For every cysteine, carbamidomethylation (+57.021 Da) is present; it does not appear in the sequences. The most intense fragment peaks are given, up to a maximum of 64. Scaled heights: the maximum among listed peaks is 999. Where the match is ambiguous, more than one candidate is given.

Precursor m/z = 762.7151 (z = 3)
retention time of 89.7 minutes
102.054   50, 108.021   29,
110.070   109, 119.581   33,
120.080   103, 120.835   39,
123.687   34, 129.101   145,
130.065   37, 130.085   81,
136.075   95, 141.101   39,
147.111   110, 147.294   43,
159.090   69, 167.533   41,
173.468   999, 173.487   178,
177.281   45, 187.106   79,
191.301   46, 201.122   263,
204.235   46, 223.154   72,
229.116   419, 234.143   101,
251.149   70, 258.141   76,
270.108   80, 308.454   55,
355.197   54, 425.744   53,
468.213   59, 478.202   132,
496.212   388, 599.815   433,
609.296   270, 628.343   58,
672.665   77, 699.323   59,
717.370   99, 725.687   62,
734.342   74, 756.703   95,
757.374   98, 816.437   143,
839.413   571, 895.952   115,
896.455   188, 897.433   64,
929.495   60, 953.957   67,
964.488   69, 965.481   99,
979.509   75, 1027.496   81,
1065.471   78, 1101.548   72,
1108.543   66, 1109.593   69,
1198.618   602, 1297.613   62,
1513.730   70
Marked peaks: 102.054 (imm E), 110.070 (imm H), 120.080 (imm F), 129.101 (y1-H2O), 130.085 (y1-NH3), 147.111 (y1), 234.143 (y2), 425.744 (y7++), 468.213 (a5), 478.202 (b5-H2O), 496.212 (b5), 609.296 (b6), 756.703 (p-H2O+++), 839.413 (y14++), 895.952 (y15++), 896.455 (y15++ M+1), 964.488 (y16++), 979.509 (y8), 1065.471 (b10), 1108.543 (y9)
Leading candidate: (ac)-AGTSHIPTEELEELREAFSK [90%]
PTMs: acetylation on the N-terminus | Chemical formula: C99H156N26O36 | Theoretical neutral mass: 2285.1176 Da | Precursor mass error: +2.6 ppm | Bond coverage: 9 of 19 | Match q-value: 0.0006 | Measured neutral mass: 2285.123 Da | Order not fixed by the main ion series: A1-S4, P7-E10, L14-F18

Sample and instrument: Organism of origin: Labeo rohita. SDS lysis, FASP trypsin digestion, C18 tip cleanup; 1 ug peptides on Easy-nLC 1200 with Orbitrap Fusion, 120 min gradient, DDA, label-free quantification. Sample details: material: intestine tissue; treatment: vehicle (PBS injection); time: 48 hours post infection. Enzyme: trypsin. MS instrument: Orbitrap Fusion | fragmentation: HCD.